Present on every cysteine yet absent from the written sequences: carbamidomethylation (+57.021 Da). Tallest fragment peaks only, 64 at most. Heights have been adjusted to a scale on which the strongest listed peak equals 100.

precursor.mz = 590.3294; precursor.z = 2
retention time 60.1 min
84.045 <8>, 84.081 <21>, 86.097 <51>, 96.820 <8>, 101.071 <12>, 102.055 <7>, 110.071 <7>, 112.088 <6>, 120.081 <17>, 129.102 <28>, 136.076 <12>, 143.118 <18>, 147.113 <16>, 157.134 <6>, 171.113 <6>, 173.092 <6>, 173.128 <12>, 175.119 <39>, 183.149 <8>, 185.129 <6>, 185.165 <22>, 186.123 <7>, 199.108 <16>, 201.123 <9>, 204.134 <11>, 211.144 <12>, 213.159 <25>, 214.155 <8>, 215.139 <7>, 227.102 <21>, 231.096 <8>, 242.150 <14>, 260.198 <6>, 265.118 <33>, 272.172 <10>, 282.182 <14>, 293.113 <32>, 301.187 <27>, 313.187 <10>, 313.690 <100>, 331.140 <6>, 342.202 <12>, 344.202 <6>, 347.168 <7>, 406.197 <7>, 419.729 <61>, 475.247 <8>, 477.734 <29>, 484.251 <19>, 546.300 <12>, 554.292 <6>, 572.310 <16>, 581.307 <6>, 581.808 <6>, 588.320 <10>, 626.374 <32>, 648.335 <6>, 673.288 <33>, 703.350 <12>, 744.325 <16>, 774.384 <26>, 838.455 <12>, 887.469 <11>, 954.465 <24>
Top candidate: LVEPDPTRPR - 90%
Modifications: none | Monoisotopic mass: 1178.6408 Da | Precursor mass error: +2.9 ppm | Bonds covered: 5 of 9 | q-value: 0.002
Annotation:
84.045 <8> immonium E-H2O, 84.081 <21> none, 86.097 <51> immonium L/I, 96.820 <8> none, 101.071 <12> none, 102.055 <7> immonium E, 110.071 <7> none, 112.088 <6> immonium R-NH3, 120.081 <17> none, 129.102 <28> none, 136.076 <12> none, 143.118 <18> none, 147.113 <16> none, 157.134 <6> none, 171.113 <6> none, 173.092 <6> none, 173.128 <12> none, 175.119 <39> y1, 183.149 <8> none, 185.129 <6> none, 185.165 <22> a2, 186.123 <7> none, 199.108 <16> none, 201.123 <9> none, 204.134 <11> none, 211.144 <12> none, 213.159 <25> b2, 214.155 <8> none, 215.139 <7> none, 227.102 <21> none, 231.096 <8> none, 242.150 <14> none, 260.198 <6> none, 265.118 <33> none, 272.172 <10> y2, 282.182 <14> none, 293.113 <32> none, 301.187 <27> none, 313.187 <10> none, 313.690 <100> y5^2, 331.140 <6> none, 342.202 <12> b3, 344.202 <6> none, 347.168 <7> none, 406.197 <7> none, 419.729 <61> y7^2, 475.247 <8> y8-H2O^2, 477.734 <29> none, 484.251 <19> y8^2, 546.300 <12> none, 554.292 <6> none, 572.310 <16> none, 581.307 <6> none, 581.808 <6> precursor-NH3^2, 588.320 <10> none, 626.374 <32> y5, 648.335 <6> none, 673.288 <33> none, 703.350 <12> none, 744.325 <16> none, 774.384 <26> none, 838.455 <12> y7, 887.469 <11> none, 954.465 <24> none

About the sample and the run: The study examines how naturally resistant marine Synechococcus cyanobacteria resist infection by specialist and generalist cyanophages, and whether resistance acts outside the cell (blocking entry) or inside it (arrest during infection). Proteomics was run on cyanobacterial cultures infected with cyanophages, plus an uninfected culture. Recorded for this sample: organism: Synechococcus; treatment: cyanophage infection. Digestion: trypsin. These are HCD spectra acquired on Q Exactive.